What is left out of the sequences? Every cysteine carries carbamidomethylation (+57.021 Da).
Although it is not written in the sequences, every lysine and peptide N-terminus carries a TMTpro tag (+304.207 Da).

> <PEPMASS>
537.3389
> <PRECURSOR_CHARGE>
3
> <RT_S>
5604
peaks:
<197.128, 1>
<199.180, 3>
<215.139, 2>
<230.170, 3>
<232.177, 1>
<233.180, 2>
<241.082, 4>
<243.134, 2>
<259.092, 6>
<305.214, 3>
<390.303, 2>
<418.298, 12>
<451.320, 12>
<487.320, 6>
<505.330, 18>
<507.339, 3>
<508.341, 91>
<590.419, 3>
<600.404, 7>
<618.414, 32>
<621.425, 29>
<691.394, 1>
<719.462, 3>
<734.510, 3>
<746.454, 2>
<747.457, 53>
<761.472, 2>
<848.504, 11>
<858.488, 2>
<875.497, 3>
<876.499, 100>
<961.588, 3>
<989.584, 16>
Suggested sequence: LSLEELLGK
Conf.: high, 99%
Alternative assignments: nothing close
Modifications: only the fixed ones
Elemental formula: C61[13C]14H130N12[15N]4O21
Monoisotopic mass: 1608.9948 Da
Mass error: +0.1 ppm
Measured neutral mass: 1608.995 Da
Ion assignments:
- internal-LE-CO, 215.139
- internal-EE-H2O, 241.082
- internal-LE, 243.134
- internal-EE, 259.092
- intact tag, 305.214
- a1, 390.303
- b1, 418.298
- y1, 451.320
- b2-H2O, 487.320
- b2, 505.330
- y2, 508.341
- a3, 590.419
- b3-H2O, 600.404
- b3, 618.414
- y3, 621.425
- a4, 719.462
- y4, 734.510
- b4, 747.457
- a5, 848.504
- b5-H2O, 858.488
- b5, 876.499
- a6, 961.588
- b6, 989.584

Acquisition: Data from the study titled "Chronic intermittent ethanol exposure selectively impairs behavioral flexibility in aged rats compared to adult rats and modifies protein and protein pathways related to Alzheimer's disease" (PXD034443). Source organism: Rattus norvegicus. The sample: material: hippocampus; time: aged (70 weeks old at start); tmt mix: ethanol gavage and water gavage rats; fraction: 15. Proteins were digested with trypsin. Source instrument: Q Exactive HF.